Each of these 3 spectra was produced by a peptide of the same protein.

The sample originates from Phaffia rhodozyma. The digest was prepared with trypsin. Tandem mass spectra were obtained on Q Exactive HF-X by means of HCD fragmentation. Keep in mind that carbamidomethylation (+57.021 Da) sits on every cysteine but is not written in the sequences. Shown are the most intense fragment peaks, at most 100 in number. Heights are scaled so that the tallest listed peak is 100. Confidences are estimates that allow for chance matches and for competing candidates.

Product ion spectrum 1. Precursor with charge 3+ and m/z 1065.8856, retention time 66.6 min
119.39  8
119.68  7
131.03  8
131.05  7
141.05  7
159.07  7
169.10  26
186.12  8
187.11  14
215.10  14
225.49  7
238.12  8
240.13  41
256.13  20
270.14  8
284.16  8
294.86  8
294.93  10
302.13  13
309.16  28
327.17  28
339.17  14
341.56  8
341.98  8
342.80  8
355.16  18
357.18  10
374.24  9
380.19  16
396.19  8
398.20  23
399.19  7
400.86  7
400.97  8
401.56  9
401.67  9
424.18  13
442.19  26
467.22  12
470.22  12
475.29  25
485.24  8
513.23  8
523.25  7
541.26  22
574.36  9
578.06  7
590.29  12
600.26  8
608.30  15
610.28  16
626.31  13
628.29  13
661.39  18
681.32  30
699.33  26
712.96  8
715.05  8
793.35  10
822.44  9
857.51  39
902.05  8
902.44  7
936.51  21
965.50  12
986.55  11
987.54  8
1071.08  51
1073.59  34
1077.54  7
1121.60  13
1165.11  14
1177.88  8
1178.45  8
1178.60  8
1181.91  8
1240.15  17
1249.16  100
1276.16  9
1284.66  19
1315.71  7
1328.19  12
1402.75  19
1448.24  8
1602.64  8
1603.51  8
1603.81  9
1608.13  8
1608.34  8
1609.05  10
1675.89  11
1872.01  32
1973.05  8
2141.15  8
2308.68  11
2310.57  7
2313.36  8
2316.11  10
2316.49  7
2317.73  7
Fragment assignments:
374.24 → y(4)
475.29 → y(5) +T
574.36 → y(6) +V
661.39 → y(7) +S
857.51 → y(9) +PV
986.55 → y(10) +E
1073.59 → y(11) +S
1315.71 → y(12) +K[+114.0429]
1402.75 → y(13) +S
1675.89 → y(16) +SSV
1872.01 → y(18) +PV
936.51 → y(18) 2+
1973.05 → y(19) +T
2141.15 → y(21) +PA
1071.08 → y(21) 2+
1121.60 → y(22) 2+ +T
1165.11 → y(23) 2+ +S
1249.16 → y(25) 2+ +PA
1328.19 → y(27) 2+ +SA
965.50 → y(30) 3+ +PAA
215.10 → b(2) +DV
302.13 → b(3) +S
399.19 → b(4) +P
470.22 → b(5) +A
541.26 → b(6) +A
628.29 → b(7) +S
699.33 → b(8) +A
1240.15 → y(25)-H2O 2+
1276.16 → y(26)-NH3 2+
523.25 → b(6)-H2O
610.28 → b(7)-H2O
681.32 → b(8)-H2O
187.11 → a(2)
169.10 → int PA
238.12 → int SPA-H2O
240.13 → int PAA
256.13 → int SPA
270.14 → int TPA
284.16 → int VSP
327.17 → int SPAA
357.18 → int PAST
398.20 → int PAASA
Sequence: DVSPAASAPASTPATPVSSVSK[+114.0429]SEPVSVTGAVK
Certainty: near certain, 99%

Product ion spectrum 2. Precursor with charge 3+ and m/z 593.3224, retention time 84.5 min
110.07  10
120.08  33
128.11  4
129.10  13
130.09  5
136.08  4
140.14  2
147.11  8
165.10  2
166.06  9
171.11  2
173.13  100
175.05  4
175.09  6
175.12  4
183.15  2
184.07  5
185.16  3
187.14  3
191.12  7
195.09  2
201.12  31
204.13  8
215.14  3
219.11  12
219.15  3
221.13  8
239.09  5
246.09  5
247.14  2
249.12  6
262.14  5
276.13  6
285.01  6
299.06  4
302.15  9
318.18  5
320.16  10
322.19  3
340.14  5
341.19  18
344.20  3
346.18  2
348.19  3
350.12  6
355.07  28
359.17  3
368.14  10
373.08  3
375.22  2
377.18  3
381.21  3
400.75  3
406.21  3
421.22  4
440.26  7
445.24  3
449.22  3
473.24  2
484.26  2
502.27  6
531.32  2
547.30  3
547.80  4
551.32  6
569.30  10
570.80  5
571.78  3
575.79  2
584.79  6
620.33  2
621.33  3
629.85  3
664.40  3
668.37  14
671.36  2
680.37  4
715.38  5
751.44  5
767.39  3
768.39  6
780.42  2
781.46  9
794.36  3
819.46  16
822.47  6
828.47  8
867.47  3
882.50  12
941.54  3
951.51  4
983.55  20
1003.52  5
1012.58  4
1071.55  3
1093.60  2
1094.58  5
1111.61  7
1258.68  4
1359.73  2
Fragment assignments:
147.11 → y(1) +K
204.13 → y(2) +G
341.19 → y(3) +H
440.26 → y(4) +V
569.30 → y(5) +E
668.37 → y(6) +V
781.46 → y(7) +L
882.50 → y(8) +T
983.55 → y(9) +T
1111.61 → y(10) +Q
1258.68 → y(11) +F
629.85 → y(11) 2+
1359.73 → y(12) +T
680.37 → y(12) 2+
201.12 → b(2) +TV
348.19 → b(3) +F
129.10 → y(1)-H2O
130.09 → y(1)-NH3
1093.60 → y(10)-H2O
1094.58 → y(10)-NH3
547.30 → y(10)-H2O 2+
547.80 → y(10)-NH3 2+
621.33 → y(11)-NH3 2+
671.36 → y(12)-H2O 2+
780.42 → y(14)-H2O 2+
502.27 → b(5)-H2O
173.13 → a(2)
187.14 → int TL-CO
191.12 → int FA-CO
195.09 → int HG
215.14 → int TL
219.11 → int FA
219.15 → int VF-CO
221.13 → int TF-CO
247.14 → int VF
249.12 → int TF
276.13 → int FQ
302.15 → int FAT-H2O
318.18 → int VFA
320.16 → int FAT
359.17 → int TFQ-H2O
377.18 → int TFQ
110.07 → imm H
120.08 → imm F
Sequence: TVFATFQTTLVEVHGK
Certainty: near certain, 99%

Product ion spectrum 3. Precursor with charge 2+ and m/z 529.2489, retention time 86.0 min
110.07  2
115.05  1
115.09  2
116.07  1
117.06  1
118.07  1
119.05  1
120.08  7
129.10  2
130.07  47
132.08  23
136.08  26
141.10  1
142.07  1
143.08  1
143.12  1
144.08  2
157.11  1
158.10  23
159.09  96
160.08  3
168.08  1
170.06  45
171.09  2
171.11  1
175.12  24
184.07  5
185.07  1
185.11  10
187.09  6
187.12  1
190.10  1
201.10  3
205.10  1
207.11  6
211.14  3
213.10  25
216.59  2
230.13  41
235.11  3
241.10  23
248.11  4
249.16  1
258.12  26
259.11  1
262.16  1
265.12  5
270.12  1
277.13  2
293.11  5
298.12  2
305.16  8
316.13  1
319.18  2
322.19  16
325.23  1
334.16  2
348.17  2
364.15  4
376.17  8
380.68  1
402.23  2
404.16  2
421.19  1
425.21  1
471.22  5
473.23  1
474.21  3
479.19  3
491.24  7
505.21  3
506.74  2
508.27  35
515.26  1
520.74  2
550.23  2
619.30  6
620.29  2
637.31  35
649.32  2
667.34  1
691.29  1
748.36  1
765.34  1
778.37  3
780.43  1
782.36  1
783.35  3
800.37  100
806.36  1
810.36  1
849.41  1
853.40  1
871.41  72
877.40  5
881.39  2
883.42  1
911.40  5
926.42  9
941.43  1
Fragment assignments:
175.12 → y(1) +R
322.19 → y(2) +F
508.27 → y(3) +W
637.31 → y(4) +E
800.37 → y(5) +Y
871.41 → y(6) +A
258.12 → b(2) +WA
421.19 → b(3) +Y
550.23 → b(4) +E
157.11 → y(1)-H2O
305.16 → y(2)-NH3
491.24 → y(3)-NH3
619.30 → y(4)-H2O
782.36 → y(5)-H2O
783.35 → y(5)-NH3
853.40 → y(6)-H2O
230.13 → a(2)
520.74 → p-NH3 2+
207.11 → int AY-CO
235.11 → int AY
265.12 → int YE-CO
293.11 → int YE
298.12 → int EW-H2O
316.13 → int EW
334.16 → int WF
364.15 → int AYE
479.19 → int YEW
120.08 → imm F
136.08 → imm Y
159.09 → imm W
Sequence: WAYEWFR
Certainty: near certain, 99%

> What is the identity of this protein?
Uncharacterized conserved protein (A0A0F7SSL6).

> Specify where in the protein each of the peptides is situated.
WAYEWFR (24-30), TVFATFQTTLVEVHGK (139-154), DVSPAASAPASTPATPVSSVSKSEPVSVTGAVK (163-195).

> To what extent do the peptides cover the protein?
The peptides cover 56 of the 410 residues, i.e. 14%.